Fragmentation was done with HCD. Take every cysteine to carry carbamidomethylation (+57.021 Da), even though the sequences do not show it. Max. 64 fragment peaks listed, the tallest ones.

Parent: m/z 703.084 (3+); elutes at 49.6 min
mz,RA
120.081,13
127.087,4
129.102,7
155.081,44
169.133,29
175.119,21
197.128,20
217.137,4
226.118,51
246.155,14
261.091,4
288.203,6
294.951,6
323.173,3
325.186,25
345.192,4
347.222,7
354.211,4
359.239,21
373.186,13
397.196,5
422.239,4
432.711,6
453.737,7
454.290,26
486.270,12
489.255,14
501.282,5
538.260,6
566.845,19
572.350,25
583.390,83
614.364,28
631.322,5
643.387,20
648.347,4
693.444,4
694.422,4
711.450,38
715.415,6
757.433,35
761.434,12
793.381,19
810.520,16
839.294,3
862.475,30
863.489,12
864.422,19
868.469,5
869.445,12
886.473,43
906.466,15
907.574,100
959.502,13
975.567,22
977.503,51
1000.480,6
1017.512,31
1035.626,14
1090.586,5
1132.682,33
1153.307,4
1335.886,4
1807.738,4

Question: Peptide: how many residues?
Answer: The peptide has 20 residues.

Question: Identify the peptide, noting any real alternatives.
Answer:
1. ITFKPGAFIPGAPVQPVVLR (prob. 0.99)

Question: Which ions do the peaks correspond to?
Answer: 175.119 is y1; 288.203 is y2; 583.390 is y5; 711.450 is y6; 810.520 is y7; 907.574 is y8; 454.290 is y8^2; 1035.626 is y10; 1132.682 is y11; 566.845 is y11^2; 715.415 is b7; 862.475 is b8; 975.567 is b9; 694.422 is y6-NH3; 197.128 is b2-H2O; 226.118 is PGA internal; 323.173 is PGAP internal; 325.186 is PVQ internal; 354.211 is KPGA internal; 373.186 is PGAF internal; 422.239 is PVQP internal; 486.270 is PGAFI internal; 120.081 is Imm-F